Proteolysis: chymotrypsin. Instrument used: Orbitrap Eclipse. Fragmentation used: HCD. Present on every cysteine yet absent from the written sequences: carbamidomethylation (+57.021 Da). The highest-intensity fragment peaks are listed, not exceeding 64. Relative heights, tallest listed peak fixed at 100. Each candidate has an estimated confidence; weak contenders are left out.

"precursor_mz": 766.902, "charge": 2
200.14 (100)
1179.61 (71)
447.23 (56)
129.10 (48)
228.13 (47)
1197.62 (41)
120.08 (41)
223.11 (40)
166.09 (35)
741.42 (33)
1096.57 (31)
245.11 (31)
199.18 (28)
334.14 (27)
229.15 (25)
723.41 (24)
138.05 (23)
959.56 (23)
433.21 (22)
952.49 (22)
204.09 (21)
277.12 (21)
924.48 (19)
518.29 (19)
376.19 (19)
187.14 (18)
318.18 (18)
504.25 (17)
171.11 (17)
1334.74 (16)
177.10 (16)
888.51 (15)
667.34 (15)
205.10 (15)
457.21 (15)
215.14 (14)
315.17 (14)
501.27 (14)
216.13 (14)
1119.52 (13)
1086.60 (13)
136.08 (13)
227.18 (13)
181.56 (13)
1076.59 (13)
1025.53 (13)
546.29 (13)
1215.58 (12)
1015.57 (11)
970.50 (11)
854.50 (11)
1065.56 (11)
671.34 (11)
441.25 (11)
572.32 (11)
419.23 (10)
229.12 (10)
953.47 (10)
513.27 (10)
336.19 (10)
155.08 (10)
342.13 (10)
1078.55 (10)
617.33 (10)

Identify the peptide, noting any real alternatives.
1. NINDPLKETATIGF, near certain

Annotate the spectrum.
  120.08 Imm-F
  166.09 y1
  200.14 a2
  205.10 y2-H2O
  223.11 y2
  228.13 b2
  318.18 y3-H2O
  336.19 y3
  419.23 y4-H2O
  457.21 b4
  513.27 b9^2
  667.34 b6
  924.48 b8
  1025.53 b9
  1076.59 y10
  1078.55 b10-H2O
  1096.57 b10
  1179.61 b11-H2O
  1197.62 b11